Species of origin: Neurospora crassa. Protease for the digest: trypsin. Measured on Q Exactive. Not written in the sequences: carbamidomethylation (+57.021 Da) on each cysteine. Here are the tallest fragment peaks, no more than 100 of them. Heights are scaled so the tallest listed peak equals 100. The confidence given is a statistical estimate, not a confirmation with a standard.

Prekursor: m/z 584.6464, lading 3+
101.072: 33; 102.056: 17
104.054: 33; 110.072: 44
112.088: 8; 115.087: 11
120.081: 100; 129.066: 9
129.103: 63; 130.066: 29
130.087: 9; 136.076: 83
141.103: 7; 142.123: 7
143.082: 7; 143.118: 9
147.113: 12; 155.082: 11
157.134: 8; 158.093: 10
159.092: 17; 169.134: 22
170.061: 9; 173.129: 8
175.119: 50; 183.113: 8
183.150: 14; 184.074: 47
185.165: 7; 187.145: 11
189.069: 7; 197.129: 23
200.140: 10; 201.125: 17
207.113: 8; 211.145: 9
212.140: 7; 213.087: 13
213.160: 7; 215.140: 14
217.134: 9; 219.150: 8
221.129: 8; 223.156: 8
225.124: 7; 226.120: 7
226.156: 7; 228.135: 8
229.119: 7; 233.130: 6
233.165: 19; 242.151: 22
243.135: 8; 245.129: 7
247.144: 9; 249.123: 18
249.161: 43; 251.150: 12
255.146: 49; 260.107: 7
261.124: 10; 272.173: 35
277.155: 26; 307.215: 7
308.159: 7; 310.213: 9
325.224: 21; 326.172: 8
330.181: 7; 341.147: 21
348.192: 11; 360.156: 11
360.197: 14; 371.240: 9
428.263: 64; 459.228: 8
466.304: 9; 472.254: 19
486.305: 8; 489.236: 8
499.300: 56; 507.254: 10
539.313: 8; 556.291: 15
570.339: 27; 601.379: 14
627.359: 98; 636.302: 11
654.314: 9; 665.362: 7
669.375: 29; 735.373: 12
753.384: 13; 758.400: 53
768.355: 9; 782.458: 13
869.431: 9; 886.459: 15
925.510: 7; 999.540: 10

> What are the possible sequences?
{"YLETFVLQMGAAGVPR": "99%"}

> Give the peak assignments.
101.07: imm Q; 102.06: imm E; 104.05: imm M; 112.09: imm R-NH3; 115.09: int. AA-CO; 120.08: imm F; 129.07: int. GA; 136.08: imm Y; 143.08: int. AA; 158.09: y1-NH3; 169.13: int. VP-CO; 175.12: y1; 185.17: int. VL-CO; 189.07: int. MG; 197.13: int. VP; 213.16: int. VL; 215.14: int. LE-CO; 219.15: int. FV-CO; 221.13: int. TF-CO; 225.12: int. LE-H2O; 228.14: int. AGV; 242.15: int. LQ; 243.14: int. LE; 247.14: int. FV; 249.12: int. TF; 249.16: a2; 255.15: y2-NH3; 260.11: int. QM; 272.17: y2; 277.16: b2; 330.18: int. TFV-H2O; 348.19: int. TFV; 371.24: y3; 428.26: y4; 489.24: b4-H2O; 499.30: y5; 570.34: y6; 627.36: y7; 636.30: b5-H2O; 654.31: b5; 665.36: y13-NH3++; 735.37: b6-H2O; 753.38: b6; 758.40: y8; 869.43: y9-NH3; 886.46: y9; 999.54: y10

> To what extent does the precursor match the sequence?
With a calculated m/z of 584.6432, the error comes to +5.6 ppm.

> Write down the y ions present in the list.
y1, y2, y3, y4, y5, y6, y7, y8, y9 and y10.